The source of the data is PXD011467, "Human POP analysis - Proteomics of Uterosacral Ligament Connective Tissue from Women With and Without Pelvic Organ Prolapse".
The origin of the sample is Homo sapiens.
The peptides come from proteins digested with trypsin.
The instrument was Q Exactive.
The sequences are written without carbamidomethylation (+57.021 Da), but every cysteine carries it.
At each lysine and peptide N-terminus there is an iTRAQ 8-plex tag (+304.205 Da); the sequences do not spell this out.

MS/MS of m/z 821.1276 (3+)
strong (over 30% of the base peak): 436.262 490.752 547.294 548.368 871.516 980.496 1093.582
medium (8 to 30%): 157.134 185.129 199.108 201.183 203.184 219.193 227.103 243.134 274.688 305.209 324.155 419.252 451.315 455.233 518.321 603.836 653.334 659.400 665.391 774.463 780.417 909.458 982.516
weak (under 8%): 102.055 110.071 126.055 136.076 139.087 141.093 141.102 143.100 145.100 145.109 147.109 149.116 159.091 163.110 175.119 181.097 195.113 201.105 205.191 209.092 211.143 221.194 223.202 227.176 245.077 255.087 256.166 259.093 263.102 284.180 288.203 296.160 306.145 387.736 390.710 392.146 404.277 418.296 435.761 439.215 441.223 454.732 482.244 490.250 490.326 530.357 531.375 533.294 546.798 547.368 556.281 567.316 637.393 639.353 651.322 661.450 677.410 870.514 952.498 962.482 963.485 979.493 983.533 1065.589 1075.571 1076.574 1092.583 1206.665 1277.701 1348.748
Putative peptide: NVFDEAILAALEPPEPK [very strong]
PTMs: only the fixed ones
Elemental formula: C99[13C]14H181N25[15N]2O33
Calculated mass: 2460.3726 Da
Matched intensity: 68%
Bonds covered: 15 of 16
Residues the ladder does not order: L11-E12
Fragment ions: 102.055: imm. E, 157.134: internal-AI-CO, 185.129: internal-AI, 195.113: internal-PP, 199.108: internal-EP-CO, 209.092: internal-EP-H2O, 227.103: internal-EP, 227.176: internal-IL, 243.134: internal-LE, 245.077: internal-DE, 256.166: internal-LAA, 263.102: internal-FD, 274.688: y2++, 305.209: tag ion, 306.145: internal-EPP-H2O, 324.155: internal-EPP, 387.736: y4++, 392.146: internal-FDE, 419.252: b1, 436.262: y5++, 451.315: y1, 490.326: a2, 518.321: b2, 530.357: y2-H2O, 548.368: y2, 637.393: a3, 659.400: y3-H2O, 665.391: b3, 677.410: y3, 774.463: y4, 780.417: b4, 871.516: y5, 909.458: b5, 952.498: a6, 962.482: b6-H2O, 963.485: b6-H2O iso1, 980.496: b6, 983.533: y6-NH3, 1065.589: a7, 1075.571: b7-H2O, 1076.574: b7-H2O iso1, 1093.582: b7, 1206.665: b8, 1277.701: b9, 1348.748: b10